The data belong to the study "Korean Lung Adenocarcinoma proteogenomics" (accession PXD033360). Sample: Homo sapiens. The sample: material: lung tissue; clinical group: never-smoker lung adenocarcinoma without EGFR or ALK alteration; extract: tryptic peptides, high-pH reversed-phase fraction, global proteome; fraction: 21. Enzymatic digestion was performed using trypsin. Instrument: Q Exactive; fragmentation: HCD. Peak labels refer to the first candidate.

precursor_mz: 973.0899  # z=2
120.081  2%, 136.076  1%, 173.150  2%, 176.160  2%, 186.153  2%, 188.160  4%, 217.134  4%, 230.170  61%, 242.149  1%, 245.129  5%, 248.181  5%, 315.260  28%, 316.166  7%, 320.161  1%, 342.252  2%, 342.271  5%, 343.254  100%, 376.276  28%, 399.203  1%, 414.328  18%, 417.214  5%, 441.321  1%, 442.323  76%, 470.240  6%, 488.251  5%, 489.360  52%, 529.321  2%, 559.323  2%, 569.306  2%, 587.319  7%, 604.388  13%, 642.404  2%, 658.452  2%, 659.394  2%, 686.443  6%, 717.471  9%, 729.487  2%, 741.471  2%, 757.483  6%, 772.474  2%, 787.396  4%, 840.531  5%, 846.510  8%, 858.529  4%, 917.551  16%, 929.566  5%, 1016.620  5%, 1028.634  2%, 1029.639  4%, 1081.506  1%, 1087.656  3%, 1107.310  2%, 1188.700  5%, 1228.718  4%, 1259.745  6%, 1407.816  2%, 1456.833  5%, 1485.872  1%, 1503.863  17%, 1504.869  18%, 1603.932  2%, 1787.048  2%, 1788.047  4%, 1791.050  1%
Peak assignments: y1+ = 376.28; y2+ = 489.36; y3+ = 604.39; y4+ = 717.47; y5+ = 846.51; y6+ = 917.55; y7+ = 1016.62; y8+ = 1087.66; y9+ = 1188.70; y10+ = 1259.75; y12+ = 1503.86; b1+ = 343.25; b2+ = 442.32; b4+ = 686.44; b5+ = 757.48; b6+ = 858.53; b7+ = 929.57; b8+ = 1028.63; b10+ = 1228.72; b12+ = 1456.83; a1+ = 315.26; a2+ = 414.33; a4+ = 658.45; a5+ = 729.49; internal PF-CO = 217.13; internal AVA = 242.15; internal PF = 245.13; internal PFA = 316.17; internal FAT = 320.16; internal PFAT = 417.21; internal PFATA = 488.25; internal PFATAV = 587.32; imm F = 120.08; tag ion = 230.17; y12+ 13C = 1504.87
ID: (tmt)-LVPFATAVAELDLK(tmt)
Assignment confidence: confident, 99%
Modifications: a TMT 6/10/11-plex tag on the N-terminus and a TMT 6/10/11-plex tag on K14 | Calculated monoisotopic mass: 1944.1701 Da | Mass error: -2.5 ppm | Intensity explained: 88% | Cleavages seen: 12 of 13 | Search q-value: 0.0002 | From protein: Ras GTPase-activating protein 2 (RASA2, Q15283) | Protein positions: 374-387